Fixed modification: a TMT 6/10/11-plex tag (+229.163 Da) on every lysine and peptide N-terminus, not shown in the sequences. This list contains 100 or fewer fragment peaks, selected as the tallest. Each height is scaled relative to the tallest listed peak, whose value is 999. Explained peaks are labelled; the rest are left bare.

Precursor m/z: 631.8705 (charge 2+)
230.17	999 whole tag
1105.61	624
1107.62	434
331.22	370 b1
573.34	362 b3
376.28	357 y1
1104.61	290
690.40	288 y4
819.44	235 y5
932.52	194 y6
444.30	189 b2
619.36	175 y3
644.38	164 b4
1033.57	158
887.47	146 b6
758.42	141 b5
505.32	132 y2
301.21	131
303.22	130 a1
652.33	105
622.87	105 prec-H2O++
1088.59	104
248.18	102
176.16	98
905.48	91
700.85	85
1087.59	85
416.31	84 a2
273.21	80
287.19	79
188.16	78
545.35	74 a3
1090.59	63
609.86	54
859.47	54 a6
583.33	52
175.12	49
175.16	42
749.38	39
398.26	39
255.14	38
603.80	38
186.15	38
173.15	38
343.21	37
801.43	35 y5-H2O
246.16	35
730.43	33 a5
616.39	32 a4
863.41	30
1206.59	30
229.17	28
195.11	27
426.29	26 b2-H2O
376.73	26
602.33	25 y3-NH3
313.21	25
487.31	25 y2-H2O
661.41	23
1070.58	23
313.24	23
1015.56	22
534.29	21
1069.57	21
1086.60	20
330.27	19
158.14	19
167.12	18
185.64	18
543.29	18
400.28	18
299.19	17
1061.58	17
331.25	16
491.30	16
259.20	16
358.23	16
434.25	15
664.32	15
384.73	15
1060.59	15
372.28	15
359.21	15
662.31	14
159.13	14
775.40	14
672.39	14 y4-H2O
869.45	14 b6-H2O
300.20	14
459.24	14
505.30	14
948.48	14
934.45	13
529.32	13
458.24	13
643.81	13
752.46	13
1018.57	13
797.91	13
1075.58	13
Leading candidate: TIEANEK
Reliability: almost certain
Molecular formula: C49[13C]8H97N11[15N]2O18; Precursor mass error: -1.5 ppm; Source protein: Pescadillo homolog (CG4364, Q9VL96); Protein's organism: Drosophila melanogaster; Observed mass: 1261.726 Da

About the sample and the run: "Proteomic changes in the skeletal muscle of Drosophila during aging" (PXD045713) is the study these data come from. The sample was sourced from Drosophila melanogaster. Conditions of this sample: run type: fraction series; strain: w1118; material: thorax (skeletal muscle), male; mixed conditions: age 1 week and 8 weeks; fraction: 8. Protease for the digest: trypsin. Instrument: Orbitrap Fusion; fragmentation: HCD.